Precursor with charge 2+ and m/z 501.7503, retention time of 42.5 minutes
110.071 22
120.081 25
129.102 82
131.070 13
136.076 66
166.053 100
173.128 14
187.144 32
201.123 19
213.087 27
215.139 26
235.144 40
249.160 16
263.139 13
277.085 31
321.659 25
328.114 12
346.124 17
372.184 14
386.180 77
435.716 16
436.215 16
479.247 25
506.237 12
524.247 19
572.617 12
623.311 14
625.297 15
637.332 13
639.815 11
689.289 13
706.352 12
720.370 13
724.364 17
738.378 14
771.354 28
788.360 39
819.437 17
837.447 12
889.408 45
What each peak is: 110.071 imm(H); 166.053 y1; 187.144 a2; 201.123 y2-CH4SO; 215.139 b2; 625.297 y6-CH4SO; 637.332 b6; 689.289 y6; 720.370 b7-H2O; 724.364 y7-CH4SO; 738.378 b7; 788.360 y7; 819.437 b8-H2O; 837.447 b8; 889.408 y8
Sequence: ITVGHETVM[Oxidation]
Match probability: 0.99
Calculated monoisotopic mass: 1001.4852 Da | Mass error: +0.9 ppm | Species: Homo sapiens | Residues the ladder does not order: G4-E6

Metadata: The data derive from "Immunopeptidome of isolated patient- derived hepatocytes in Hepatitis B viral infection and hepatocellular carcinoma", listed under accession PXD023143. Biological source: Homo sapiens. The peptides went into the measurement without being digested by a protease. Data were collected with HCD fragmentation on Orbitrap Fusion Lumos.